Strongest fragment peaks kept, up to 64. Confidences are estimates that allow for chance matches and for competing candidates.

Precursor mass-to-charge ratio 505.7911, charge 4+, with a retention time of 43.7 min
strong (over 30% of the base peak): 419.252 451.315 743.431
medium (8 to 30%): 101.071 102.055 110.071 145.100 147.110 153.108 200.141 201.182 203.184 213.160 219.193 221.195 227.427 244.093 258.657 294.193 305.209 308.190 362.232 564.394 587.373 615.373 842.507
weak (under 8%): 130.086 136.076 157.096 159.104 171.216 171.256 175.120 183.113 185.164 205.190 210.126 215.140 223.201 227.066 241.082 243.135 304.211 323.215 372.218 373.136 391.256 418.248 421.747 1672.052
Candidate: [+304.2054]-GGPVQVLEDQELK[+304.2054], probability 99%
Mass error: -5.4 ppm
Bonds covered: 6 of 12
Peak identities: {"imm. Q": 101.071, "imm. E": 102.055, "internal VL-CO": 185.164, "internal VL": 213.160, "internal DQ": 244.093, "tag ion": 305.209, "b1": 362.232, "a2": 391.256, "b2": 419.252, "y1": 451.315, "y2": 564.394, "b4": 615.373, "b5": 743.431}

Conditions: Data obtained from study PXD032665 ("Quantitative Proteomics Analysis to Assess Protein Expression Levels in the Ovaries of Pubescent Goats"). Sample organism: Capra hircus. The protein sample was treated with trypsin for digestion. MS used: Q Exactive HF.